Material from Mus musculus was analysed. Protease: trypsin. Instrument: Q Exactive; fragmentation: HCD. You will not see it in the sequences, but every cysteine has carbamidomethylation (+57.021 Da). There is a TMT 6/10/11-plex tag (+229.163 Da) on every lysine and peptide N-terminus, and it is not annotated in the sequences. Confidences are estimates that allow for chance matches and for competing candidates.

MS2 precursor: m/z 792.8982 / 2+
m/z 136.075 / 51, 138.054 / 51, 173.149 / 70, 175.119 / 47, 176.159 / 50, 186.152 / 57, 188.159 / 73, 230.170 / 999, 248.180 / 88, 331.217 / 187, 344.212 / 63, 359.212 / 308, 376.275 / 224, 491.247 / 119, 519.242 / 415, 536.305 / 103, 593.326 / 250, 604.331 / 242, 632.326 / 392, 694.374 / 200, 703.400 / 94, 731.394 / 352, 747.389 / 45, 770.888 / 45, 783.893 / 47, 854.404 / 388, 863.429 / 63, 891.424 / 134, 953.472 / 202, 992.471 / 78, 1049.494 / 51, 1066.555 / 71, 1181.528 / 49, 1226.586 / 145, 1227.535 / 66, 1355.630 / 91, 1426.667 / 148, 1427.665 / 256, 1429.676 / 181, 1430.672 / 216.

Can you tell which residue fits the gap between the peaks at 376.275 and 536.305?
The separation is 160.030, consistent with cysteine (C) with carbamidomethylation at residue mass 160.031.

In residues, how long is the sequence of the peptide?
It contains 9 residues.

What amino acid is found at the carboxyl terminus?
K = lysine.

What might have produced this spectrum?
{"ECLVCTGCK": 0.99}

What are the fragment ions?
230.17 (whole tag); 331.22 (a(1)); 359.21 (b(1)); 376.28 (y(1)); 491.25 (a(2)); 519.24 (b(2)); 536.31 (y(2)); 593.33 (y(3)); 604.33 (a(3)); 632.33 (b(3)); 694.37 (y(4)); 703.40 (a(4)); 731.39 (b(4)); 783.89 (parent-H2O²⁺); 854.40 (y(5)); 863.43 (a(5)); 891.42 (b(5)); 953.47 (y(6)); 992.47 (b(6)); 1049.49 (b(7)); 1066.56 (y(7)); 1226.59 (y(8))